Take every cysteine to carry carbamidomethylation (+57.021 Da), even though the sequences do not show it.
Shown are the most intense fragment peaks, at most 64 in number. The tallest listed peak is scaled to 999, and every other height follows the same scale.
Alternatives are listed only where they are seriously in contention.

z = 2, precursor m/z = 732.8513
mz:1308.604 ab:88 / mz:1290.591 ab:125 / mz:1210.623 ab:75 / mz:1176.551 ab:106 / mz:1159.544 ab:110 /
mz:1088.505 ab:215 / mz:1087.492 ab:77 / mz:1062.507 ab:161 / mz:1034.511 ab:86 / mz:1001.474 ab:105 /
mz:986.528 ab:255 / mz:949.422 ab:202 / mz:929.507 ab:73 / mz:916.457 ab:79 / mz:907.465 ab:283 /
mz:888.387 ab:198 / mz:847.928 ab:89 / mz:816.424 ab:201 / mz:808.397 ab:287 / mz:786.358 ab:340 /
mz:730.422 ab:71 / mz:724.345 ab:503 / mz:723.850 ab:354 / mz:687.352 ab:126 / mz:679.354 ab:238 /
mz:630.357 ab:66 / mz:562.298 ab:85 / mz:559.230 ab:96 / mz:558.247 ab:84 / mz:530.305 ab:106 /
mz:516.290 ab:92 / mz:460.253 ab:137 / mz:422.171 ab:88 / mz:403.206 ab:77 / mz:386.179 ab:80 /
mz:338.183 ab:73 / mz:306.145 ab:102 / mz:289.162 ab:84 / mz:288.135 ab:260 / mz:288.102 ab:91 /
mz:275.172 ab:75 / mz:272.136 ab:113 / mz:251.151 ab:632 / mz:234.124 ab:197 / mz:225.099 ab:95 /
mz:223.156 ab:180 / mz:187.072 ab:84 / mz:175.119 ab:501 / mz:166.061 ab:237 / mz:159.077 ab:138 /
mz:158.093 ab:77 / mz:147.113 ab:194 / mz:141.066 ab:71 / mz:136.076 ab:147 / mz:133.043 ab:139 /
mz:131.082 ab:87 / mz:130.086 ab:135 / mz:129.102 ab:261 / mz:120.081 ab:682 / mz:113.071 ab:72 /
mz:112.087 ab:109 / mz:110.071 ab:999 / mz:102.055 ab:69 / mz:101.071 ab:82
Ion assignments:
102.055  immonium E
112.087  immonium R-NH3
133.043  immonium C(cam)
136.076  immonium Y
158.093  y1-NH3
175.119  y1
272.136  y2-NH3
288.102  b2
289.162  y2
386.179  y3-NH3
403.206  y3
516.290  y4
558.247  b4
679.354  y5
723.850  parent-H2O^2+
724.345  parent-NH3^2+
786.358  b6
808.397  y6
907.465  y7
949.422  b7
1034.511  a8
1062.507  b8
1176.551  b9
1290.591  b10
Candidates: {"(fo)-VCNRVEYLNNR": "very likely"}
Modifications: formylation on the N-terminus; Precursor error: -4.0 ppm; Cleavages seen: 8 of 10; Source protein: Plasminogen (Plg, P20918); Observed mass: 1463.688 Da

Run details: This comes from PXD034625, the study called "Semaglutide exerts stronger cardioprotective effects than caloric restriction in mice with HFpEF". Species of origin: Mus musculus. Experimental condition: material: blood plasma. Protein digestion was performed with trypsin. How were the ions fragmented? By HCD.